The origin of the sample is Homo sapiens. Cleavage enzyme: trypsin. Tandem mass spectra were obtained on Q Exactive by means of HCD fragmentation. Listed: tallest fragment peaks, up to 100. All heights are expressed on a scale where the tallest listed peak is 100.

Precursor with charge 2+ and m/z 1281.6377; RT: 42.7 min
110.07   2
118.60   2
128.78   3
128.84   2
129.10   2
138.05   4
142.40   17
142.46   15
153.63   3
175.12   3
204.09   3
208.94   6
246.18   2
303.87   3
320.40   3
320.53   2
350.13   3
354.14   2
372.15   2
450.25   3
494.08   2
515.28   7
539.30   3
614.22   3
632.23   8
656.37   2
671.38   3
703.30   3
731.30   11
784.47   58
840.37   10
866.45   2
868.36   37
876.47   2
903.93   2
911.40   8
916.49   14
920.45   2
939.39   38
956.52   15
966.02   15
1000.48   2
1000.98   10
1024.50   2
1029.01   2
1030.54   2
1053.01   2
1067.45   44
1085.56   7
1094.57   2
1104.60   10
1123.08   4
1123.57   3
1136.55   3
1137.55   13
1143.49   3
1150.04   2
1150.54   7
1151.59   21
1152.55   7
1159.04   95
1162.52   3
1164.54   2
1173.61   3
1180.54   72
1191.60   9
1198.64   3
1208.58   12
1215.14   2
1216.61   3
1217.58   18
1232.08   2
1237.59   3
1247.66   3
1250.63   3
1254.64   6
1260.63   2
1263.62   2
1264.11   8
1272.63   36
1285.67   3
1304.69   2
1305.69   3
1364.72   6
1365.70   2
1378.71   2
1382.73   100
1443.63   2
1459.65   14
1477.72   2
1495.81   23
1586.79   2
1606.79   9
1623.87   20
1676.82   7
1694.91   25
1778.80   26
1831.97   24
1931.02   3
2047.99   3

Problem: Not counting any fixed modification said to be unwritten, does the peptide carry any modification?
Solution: Nope.

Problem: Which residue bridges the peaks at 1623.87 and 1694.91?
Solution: gap=71.04; residue=alanine (A); residue mass=71.04

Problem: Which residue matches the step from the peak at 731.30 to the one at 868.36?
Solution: The distance between the peaks is 137.06, which fits the residue mass of histidine (H), 137.06.

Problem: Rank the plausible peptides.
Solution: MEGGGAEVHAQLPSLEGDLRGPDVK (99%)

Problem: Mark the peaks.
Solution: {"246.18": "y2 +VK", "515.28": "y5 +GPD", "671.38": "y6 +R", "784.47": "y7 +L", "956.52": "y9 +GD", "1085.56": "y10 +E", "1198.64": "y11 +L", "1285.67": "y12 +S", "1382.73": "y13 +P", "1495.81": "y14 +L", "1623.87": "y15 +Q", "1694.91": "y16 +A", "1831.97": "y17 +H", "916.49": "y17++", "1931.02": "y18 +V", "966.02": "y18++", "1030.54": "y19++ +E", "1094.57": "y21++ +GA", "1123.08": "y22++ +G", "1151.59": "y23++ +G", "632.23": "b7", "731.30": "b8 +V", "868.36": "b9 +H", "939.39": "b10 +A", "1067.45": "b11 +Q", "1180.54": "b12 +L", "1778.80": "b18", "2047.99": "b20 +LR", "1024.50": "b20++", "1053.01": "b21++ +G", "1159.04": "b23++ +PD", "1208.58": "b24++ +V", "129.10": "y1-H2O", "1364.72": "y13-H2O", "1365.70": "y13-NH3", "614.22": "b7-H2O", "1150.04": "b23-H2O++", "1150.54": "b23-NH3++", "703.30": "a8", "840.37": "a9", "911.40": "a10", "1152.55": "a12", "1272.63": "prec-H2O++", "450.25": "internal HAQL", "110.07": "immonium H"}

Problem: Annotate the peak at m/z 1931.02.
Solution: The ion y18 gives the peak at m/z 1931.02; it corresponds to the last 18 residues (VHAQLPSLEGDLRGPDVK), charge 1+.

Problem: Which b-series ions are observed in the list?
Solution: b7, b8, b9, b10, b11, b12, b18, b20, b21, b23 and b24.

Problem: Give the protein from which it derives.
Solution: Neuroblast differentiation-associated protein AHNAK (AHNAK, Q09666), residues 5248 to 5272.